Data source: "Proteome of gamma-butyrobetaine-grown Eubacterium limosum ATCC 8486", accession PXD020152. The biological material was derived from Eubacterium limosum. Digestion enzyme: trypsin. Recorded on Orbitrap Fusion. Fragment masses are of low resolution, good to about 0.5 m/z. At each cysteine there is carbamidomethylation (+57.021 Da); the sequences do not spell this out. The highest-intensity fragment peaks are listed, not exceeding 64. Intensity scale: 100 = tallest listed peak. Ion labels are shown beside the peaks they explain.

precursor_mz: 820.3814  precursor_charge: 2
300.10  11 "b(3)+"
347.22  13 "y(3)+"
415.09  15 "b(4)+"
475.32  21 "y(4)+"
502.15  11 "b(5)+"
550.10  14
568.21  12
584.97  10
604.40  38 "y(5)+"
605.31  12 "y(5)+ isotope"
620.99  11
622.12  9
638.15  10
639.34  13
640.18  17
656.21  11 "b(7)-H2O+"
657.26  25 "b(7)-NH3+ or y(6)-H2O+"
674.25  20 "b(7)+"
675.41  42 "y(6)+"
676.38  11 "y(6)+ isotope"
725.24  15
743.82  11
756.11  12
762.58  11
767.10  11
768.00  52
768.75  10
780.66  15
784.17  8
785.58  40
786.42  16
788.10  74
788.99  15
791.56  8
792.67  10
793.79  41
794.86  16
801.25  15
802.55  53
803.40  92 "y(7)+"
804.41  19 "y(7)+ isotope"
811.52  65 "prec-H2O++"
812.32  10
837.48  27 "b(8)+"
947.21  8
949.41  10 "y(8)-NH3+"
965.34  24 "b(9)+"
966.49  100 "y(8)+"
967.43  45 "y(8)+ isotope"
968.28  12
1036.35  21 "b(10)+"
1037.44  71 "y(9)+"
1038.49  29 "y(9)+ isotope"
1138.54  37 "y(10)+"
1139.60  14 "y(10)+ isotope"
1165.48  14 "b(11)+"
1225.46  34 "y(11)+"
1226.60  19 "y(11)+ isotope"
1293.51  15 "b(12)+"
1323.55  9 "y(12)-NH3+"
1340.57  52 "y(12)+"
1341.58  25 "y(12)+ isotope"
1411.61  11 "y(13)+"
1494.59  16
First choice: NNADSTAYQAEQSLK - 99%
Modified residues: none
Elemental formula: C67H106N20O28
Precursor error: -0.2 ppm
Matched intensity: 63%
Species: Eubacterium limosum
Precursor neutral mass: 1638.748 Da